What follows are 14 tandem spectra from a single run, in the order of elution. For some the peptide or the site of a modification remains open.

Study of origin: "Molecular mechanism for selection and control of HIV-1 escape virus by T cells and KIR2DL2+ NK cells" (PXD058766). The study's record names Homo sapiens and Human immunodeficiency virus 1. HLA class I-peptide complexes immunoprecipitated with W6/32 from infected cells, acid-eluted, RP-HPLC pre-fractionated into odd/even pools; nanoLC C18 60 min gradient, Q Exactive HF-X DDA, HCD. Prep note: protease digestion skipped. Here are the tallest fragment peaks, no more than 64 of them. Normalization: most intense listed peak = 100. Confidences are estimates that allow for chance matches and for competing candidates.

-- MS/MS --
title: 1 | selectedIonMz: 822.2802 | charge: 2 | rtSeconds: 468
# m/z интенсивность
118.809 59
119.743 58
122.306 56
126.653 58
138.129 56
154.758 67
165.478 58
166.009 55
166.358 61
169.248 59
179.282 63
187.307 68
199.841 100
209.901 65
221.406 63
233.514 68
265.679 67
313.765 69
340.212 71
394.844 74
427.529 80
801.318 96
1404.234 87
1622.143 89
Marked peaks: no ion series assigned
Peptide call: unknown
Measured neutral mass: 1642.546 Da

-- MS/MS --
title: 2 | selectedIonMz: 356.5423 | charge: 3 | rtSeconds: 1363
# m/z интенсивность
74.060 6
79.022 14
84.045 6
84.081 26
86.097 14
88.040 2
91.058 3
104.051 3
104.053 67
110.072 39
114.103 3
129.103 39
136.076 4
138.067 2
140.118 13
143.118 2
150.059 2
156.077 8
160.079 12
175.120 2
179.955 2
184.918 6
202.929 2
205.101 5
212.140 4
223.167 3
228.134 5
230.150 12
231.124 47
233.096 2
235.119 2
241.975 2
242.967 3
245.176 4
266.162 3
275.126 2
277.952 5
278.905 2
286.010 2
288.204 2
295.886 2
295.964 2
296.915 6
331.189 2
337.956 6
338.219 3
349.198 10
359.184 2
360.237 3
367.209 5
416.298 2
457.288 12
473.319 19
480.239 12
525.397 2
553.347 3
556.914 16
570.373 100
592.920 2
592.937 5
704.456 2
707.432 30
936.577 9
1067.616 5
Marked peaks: 288.20 [y2]; 416.30 [y3]; 473.32 [y4]; 570.37 [y5]; 707.43 [y6]; 936.58 [y8]; 233.10 [b2]; 553.35 [y5-17]; 480.24 [b4-18]; 205.10 [a2]; 1067.62 [precursor]; 212.14 [int(TK-18)]; 230.15 [int(TK)]; 235.12 [int(HP)]; 266.16 [int(KH)]; 349.20 [int(TKH-18)]; 367.21 [int(TKH)]; 74.06 [Imm-T]; 84.08 [Imm-K-17]; 86.10 [Imm-L/I]; 104.05 [Imm-M]; 110.07 [Imm-H]
Peptide call: MTKHPGKRL (confidence 99%)
Theoretical neutral mass: 1066.6070 Da | Protein match: Protein kinase C beta type (PRKCB, P05771) | Protein's organism: Homo sapiens | Measured neutral mass: 1066.605 Da | Order taken from the database: R8-L9

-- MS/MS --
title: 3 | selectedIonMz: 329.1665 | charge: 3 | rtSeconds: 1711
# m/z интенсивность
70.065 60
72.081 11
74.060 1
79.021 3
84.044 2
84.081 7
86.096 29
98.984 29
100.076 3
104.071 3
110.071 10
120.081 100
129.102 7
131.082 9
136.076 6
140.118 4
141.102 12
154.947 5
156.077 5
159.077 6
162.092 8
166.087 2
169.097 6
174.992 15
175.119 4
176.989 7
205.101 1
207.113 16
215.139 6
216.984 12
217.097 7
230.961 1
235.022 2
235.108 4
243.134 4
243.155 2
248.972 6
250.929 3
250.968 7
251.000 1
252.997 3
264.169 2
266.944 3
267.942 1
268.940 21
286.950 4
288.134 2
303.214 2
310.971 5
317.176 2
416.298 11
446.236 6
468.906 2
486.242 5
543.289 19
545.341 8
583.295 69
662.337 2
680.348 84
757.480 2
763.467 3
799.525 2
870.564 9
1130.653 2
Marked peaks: 156.08 [y1]; 486.24 [y4]; 583.30 [y5]; 680.35 [y6]; 235.11 [b2]; 662.34 [y6-18]; 217.10 [b2-18]; 288.13 [b3-18]; 207.11 [a2]; 131.08 [int(SA-28)]; 141.10 [int(AP-28)]; 159.08 [int(SA)]; 169.10 [int(AP)]; 70.07 [Imm-P]; 110.07 [Imm-H]; 120.08 [Imm-F]
Peptide call: FSAPPSRSH (confidence 95%)
Theoretical neutral mass: 984.4777 Da | Protein match: YLP motif-containing protein 1 (YLPM1, P49750) | Protein's organism: Homo sapiens | Measured neutral mass: 984.478 Da | Order taken from the database: F1-S2, S6-S8

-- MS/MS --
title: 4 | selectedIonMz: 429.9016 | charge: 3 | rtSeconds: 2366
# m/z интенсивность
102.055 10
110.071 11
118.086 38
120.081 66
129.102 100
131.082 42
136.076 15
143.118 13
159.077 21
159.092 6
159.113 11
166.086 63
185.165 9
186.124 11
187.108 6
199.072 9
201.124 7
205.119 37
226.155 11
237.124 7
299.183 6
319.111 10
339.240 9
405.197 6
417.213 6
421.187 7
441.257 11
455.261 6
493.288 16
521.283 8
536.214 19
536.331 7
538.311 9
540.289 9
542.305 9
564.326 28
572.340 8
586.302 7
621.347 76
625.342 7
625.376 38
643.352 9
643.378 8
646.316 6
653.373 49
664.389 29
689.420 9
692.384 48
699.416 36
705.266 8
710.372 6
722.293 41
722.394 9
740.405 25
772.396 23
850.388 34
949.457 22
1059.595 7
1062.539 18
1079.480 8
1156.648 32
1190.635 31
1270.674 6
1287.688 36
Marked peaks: 421.19 [y3]; 536.21 [y4]; 722.29 [y5]; 850.39 [y6]; 949.46 [y7]; 1062.54 [y8]; 1190.64 [y9]; 226.16 [b2]; 339.24 [b3]; 705.27 [y5-17]; 1287.69 [precursor]; 159.09 [Imm-W]
Peptide call: PKIVKWDRDM (confidence 99%)
Theoretical neutral mass: 1286.6805 Da | Protein match: Beta-2-microglobulin (B2M, P61769) | Protein's organism: Homo sapiens | Measured neutral mass: 1286.683 Da | Order taken from the database: R8-M10

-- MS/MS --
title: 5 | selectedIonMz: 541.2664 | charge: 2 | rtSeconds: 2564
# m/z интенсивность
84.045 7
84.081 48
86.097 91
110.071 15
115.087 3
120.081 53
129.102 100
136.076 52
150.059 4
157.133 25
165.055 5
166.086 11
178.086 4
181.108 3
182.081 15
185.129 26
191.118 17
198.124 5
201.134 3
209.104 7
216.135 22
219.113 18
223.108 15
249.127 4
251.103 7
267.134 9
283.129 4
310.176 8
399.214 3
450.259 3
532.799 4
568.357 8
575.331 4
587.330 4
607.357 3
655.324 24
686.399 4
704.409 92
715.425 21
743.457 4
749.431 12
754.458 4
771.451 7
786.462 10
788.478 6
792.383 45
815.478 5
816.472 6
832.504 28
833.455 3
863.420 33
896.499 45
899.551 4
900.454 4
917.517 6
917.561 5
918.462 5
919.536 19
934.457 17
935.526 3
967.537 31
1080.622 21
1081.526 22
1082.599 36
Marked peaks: 182.08 [y1]; 283.13 [y2]; 655.32 [y5]; 792.38 [y6]; 863.42 [y7]; 934.46 [y8]; 219.11 [b2]; 900.45 [b8]; 191.12 [a2]; 1081.53 [precursor]; 86.10 [Imm-L/I]; 110.07 [Imm-H]; 120.08 [Imm-F]; 136.08 [Imm-Y]
Peptide call: FAAHLRCTY (confidence 99%)
Theoretical neutral mass: 1080.5175 Da | Protein match: PCI domain-containing protein 2 (PCID2, Q5JVF3) | Protein's organism: Homo sapiens | Measured neutral mass: 1080.518 Da | Order taken from the database: L5-C7
Probably co-isolated: IAFSRPVKY (2+), giving 185.13 [b2]; 310.18 [y2]; 575.33 [b5]; 749.43 [y6]; 771.45 [b7]; 896.50 [y7]; 899.55 [b8]; 967.54 [y8]

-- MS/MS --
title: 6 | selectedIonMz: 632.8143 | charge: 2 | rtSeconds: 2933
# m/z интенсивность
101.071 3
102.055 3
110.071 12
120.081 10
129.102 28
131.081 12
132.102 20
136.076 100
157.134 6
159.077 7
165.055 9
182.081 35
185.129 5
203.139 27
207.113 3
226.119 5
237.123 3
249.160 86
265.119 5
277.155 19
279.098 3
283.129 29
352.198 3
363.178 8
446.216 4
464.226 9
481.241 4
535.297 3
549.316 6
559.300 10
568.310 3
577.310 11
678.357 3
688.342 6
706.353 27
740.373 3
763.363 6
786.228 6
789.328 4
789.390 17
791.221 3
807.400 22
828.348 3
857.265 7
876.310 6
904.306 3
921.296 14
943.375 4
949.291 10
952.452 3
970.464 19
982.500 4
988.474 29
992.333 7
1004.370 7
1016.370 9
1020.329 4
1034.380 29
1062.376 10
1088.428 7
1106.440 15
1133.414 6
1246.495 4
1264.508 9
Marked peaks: 182.08 [y1]; 283.13 [y2]; 763.36 [y6]; 446.22 [y7^2+]; 988.47 [y8]; 277.16 [b2]; 740.37 [b6]; 982.50 [b8]; 265.12 [y2-18]; 970.46 [y8-18]; 249.16 [a2]; 226.12 [int(PQ)]; 352.20 [int(HTI)]; 363.18 [int(PQH)]; 464.23 [int(PQHT)]; 481.24 [int(HTIE)]; 577.31 [int(PQHTI)]; 706.35 [int(PQHTIE)]; 101.07 [Imm-Q]; 102.06 [Imm-E]; 110.07 [Imm-H]; 136.08 [Imm-Y]
Peptide call: YLPQHTIETY (confidence 95%)
Theoretical neutral mass: 1263.6136 Da | Protein match: Tumor protein 63 (TP63, Q9H3D4) | Protein's organism: Homo sapiens | Measured neutral mass: 1263.614 Da | Order taken from the database: Y1-L2, H5-T6, I7-E8

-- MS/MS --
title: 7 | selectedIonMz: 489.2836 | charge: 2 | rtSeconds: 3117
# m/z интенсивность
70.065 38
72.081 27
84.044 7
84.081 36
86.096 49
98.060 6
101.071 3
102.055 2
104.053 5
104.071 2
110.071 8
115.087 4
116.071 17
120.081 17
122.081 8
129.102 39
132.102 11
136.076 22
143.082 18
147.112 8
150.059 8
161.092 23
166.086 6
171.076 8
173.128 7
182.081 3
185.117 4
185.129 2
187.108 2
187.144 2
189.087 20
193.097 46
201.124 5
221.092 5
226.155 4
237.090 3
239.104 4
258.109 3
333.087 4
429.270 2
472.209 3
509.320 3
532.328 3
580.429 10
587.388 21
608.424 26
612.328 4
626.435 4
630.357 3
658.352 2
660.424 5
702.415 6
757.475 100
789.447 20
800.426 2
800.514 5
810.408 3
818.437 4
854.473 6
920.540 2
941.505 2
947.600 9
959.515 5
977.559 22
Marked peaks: 150.06 [y1]; 532.33 [y4]; 660.42 [y5]; 757.48 [y6]; 920.54 [y7]; 221.09 [b2]; 193.10 [a2]; 977.56 [precursor]; 608.42 [int(PKRLI)]; 70.07 [Imm-P]; 84.08 [Imm-K-17]; 86.10 [Imm-L/I]; 104.05 [Imm-M]; 136.08 [Imm-Y]
Peptide call: GYPKRLIM (confidence 80%) / something unlisted (confidence 20%)
Measured neutral mass: 976.553 Da

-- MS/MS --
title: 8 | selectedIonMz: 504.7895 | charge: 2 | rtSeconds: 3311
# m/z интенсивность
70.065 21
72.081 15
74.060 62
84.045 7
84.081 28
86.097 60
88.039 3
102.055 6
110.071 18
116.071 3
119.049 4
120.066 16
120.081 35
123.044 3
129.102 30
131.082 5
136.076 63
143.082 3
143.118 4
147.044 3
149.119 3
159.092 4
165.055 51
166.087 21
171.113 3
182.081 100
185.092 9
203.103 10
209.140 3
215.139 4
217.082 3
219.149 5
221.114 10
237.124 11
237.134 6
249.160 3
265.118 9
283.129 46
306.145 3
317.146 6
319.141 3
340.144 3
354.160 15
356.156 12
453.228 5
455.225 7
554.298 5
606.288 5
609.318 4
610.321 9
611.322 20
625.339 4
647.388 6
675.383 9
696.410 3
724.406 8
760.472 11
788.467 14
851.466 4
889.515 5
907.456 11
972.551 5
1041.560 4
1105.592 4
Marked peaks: no ion series assigned
Peptide call: not identified
Measured neutral mass: 1007.564 Da

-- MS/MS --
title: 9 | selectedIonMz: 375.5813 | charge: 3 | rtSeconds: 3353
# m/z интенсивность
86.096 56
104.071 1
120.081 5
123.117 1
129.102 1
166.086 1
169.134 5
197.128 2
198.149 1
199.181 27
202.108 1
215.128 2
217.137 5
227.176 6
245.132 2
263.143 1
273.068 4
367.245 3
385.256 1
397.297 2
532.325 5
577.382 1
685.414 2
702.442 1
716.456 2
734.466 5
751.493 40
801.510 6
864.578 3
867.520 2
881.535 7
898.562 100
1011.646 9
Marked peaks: 385.26 [y3]; 532.33 [y4]; 801.51 [y6]; 898.56 [y7]; 1011.65 [y8]; 227.18 [b2]; 367.25 [y3-18]; 881.54 [y7-17]; 199.18 [a2]; 86.10 [Imm-L/I]; 120.08 [Imm-F]
Peptide call: LLPLRFRLP (confidence 90%)
Theoretical neutral mass: 1123.7230 Da | Measured neutral mass: 1123.722 Da | Order taken from the database: L4-R5, R7-P9

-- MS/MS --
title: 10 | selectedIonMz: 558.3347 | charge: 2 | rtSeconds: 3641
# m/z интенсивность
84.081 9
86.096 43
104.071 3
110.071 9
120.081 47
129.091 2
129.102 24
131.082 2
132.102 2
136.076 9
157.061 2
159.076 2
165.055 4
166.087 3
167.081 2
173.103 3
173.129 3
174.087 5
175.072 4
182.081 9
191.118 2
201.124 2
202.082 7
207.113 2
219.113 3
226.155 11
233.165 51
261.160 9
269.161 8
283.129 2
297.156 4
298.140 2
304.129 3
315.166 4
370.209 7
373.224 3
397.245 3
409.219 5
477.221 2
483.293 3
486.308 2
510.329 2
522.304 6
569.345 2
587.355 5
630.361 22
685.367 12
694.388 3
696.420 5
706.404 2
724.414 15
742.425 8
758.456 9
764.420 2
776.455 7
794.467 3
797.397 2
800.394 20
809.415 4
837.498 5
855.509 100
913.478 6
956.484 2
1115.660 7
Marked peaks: 132.10 [y1]; 269.16 [y2]; 370.21 [y3]; 483.29 [y4]; 630.36 [y5]; 758.46 [y6]; 855.51 [y7]; 261.16 [b2]; 486.31 [b4]; 837.50 [y7-18]; 233.17 [a2]; 1115.66 [precursor]; 226.16 [int(PK)]; 373.22 [int(PKF)]; 587.36 [int(PKFIT)]; 724.41 [int(PKFITH)]; 84.08 [Imm-K-17]; 86.10 [Imm-L/I]; 110.07 [Imm-H]; 120.08 [Imm-F]
Peptide call: FIPKFITHL (confidence 99%)
Theoretical neutral mass: 1114.6539 Da | Protein match: Vacuolar protein sorting-associated protein 53 homolog (VPS53, Q5VIR6) | Protein's organism: Homo sapiens | Measured neutral mass: 1114.655 Da | Order taken from the database: F1-I2
Probably co-isolated: NSIDYISRF (2+), giving 166.09 [y1]; 202.08 [b2]; 315.17 [b3]; 409.22 [y3]; 522.30 [y4]; 685.37 [y5]; 800.39 [y6]; 913.48 [y7]

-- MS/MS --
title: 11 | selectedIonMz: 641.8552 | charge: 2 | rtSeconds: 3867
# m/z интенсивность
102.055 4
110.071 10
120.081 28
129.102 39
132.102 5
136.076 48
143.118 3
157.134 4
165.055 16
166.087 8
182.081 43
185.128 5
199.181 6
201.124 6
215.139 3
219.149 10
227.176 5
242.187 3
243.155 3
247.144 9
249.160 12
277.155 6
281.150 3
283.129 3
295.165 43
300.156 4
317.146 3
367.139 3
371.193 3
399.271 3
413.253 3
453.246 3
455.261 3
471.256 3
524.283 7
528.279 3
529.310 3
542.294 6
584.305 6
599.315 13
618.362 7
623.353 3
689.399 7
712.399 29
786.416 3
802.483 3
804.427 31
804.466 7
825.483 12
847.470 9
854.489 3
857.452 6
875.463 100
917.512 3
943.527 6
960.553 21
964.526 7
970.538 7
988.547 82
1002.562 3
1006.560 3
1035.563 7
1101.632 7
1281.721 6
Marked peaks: 182.08 [y1]; 295.17 [y2]; 1006.56 [y10]; 277.16 [b2]; 618.36 [b6]; 689.40 [b7]; 804.43 [b8]; 875.46 [b9]; 988.55 [b10]; 1101.63 [b11]; 786.42 [b8-18]; 857.45 [b9-18]; 970.54 [b10-18]; 249.16 [a2]; 847.47 [a9]; 960.55 [a10]; 157.13 [int(AL-28)]; 185.13 [int(AL)]; 199.18 [int(LL-28)]; 227.18 [int(LL)]; 242.19 [int(LK)]; 300.16 [int(DAL)]; 371.19 [int(ADAL)]; 136.08 [Imm-Y]
Peptide call: YLKGGVADALLY (confidence 98%)
Theoretical neutral mass: 1281.6969 Da | Protein match: Cytochrome c oxidase subunit 7A2, mitochondrial (COX7A2, P14406) | Protein's organism: Homo sapiens | Measured neutral mass: 1281.696 Da | Order taken from the database: Y1-L2, K3-V6

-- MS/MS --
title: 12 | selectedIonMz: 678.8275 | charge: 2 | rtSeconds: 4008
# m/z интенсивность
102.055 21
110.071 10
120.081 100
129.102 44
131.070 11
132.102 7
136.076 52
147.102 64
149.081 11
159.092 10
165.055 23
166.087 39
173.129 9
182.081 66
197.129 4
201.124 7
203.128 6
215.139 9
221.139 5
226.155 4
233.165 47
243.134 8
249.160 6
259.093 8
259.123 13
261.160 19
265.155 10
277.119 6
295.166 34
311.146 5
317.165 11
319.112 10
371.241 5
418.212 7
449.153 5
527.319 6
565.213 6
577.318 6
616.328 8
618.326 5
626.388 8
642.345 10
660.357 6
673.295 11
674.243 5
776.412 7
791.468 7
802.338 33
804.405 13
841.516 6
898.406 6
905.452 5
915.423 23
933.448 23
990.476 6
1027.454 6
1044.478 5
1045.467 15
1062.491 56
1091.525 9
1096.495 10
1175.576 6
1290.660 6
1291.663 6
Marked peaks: 182.08 [y1]; 295.17 [y2]; 1096.50 [y8]; 261.16 [b2]; 618.33 [b5]; 804.41 [b6]; 933.45 [b7]; 1062.49 [b8]; 1175.58 [b9]; 371.24 [b3-18]; 1044.48 [b8-18]; 1045.47 [b8-17]; 233.17 [a2]; 776.41 [a6]; 905.45 [a7]; 215.14 [int(EL-28)]; 243.13 [int(EL)]; 259.09 [int(EE)]; 102.06 [Imm-E]; 120.08 [Imm-F]; 136.08 [Imm-Y]; 159.09 [Imm-W]
Peptide call: FIKDNWEELY (confidence 95%)
Theoretical neutral mass: 1355.6398 Da | Protein match: Puromycin-sensitive aminopeptidase (NPEPPS, P55786) | Protein's organism: Homo sapiens | Measured neutral mass: 1355.640 Da | Order taken from the database: F1-I2, K3-N5

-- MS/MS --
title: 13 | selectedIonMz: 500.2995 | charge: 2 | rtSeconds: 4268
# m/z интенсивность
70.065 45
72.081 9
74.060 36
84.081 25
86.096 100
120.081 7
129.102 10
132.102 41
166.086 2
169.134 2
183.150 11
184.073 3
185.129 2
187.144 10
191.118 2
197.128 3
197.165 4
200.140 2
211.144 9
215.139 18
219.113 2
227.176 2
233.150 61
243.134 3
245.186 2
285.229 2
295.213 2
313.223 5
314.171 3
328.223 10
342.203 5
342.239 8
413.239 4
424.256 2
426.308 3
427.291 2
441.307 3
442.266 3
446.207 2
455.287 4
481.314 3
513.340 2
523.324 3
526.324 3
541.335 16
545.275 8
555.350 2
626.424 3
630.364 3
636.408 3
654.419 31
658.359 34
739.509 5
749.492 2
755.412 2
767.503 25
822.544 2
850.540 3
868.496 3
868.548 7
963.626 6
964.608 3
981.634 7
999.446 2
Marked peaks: 132.10 [y1]; 245.19 [y2]; 342.24 [y3]; 200.14 [b2]; 446.21 [b4]; 545.28 [b5]; 658.36 [b6]; 755.41 [b7]; 868.50 [b8]; 227.18 [y2-18]; 630.36 [a6]; 70.07 [Imm-P]; 72.08 [Imm-V]; 84.08 [Imm-K-17]; 86.10 [Imm-L/I]
Peptide call: KAMDVLPIL (confidence 99%)
Theoretical neutral mass: 998.5834 Da | Protein match: Triple functional domain protein (TRIO, O75962) | Protein's organism: Homo sapiens | Measured neutral mass: 998.584 Da | Order taken from the database: K1-A2, M3-D4
Probably co-isolated: KAIEVLLTL (2+), giving 233.15 [y2]; 313.22 [b3]; 442.27 [b4]; 541.34 [b5]; 654.42 [b6]; 767.50 [b7]; 868.55 [b8]

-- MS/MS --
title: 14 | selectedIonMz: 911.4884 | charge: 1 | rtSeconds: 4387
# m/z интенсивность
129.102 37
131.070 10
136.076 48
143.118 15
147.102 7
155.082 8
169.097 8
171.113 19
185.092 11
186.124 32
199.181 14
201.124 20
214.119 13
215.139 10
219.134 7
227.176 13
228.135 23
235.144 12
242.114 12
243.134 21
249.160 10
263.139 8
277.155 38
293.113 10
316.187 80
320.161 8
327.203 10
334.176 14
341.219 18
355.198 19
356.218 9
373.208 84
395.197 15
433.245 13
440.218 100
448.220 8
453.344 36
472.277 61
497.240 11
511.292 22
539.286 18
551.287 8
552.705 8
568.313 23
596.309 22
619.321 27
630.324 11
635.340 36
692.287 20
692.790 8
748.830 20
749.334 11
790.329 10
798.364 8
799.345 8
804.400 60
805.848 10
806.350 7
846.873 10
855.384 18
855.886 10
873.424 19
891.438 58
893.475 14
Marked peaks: 219.13 [y2]; 316.19 [y3]; 373.21 [y4]; 472.28 [y5]; 635.34 [y6]; 277.16 [b2]; 440.22 [b3]; 539.29 [b4]; 596.31 [b5]; 201.12 [y2-18]; 355.20 [y4-18]; 249.16 [a2]; 511.29 [a4]; 568.31 [a5]; 893.48 [precursor-18]; 242.11 [int(GPS)]; 320.16 [int(YVG)]; 433.25 [int(LYVG)]; 136.08 [Imm-Y]
Peptide call: YLYVGPSL (confidence 90%)
Theoretical neutral mass: 910.4800 Da | Protein match: Cytoskeleton-associated protein 5 (CKAP5, Q14008) | Protein's organism: Homo sapiens | Measured neutral mass: 910.481 Da | Order taken from the database: Y1-L2, S7-L8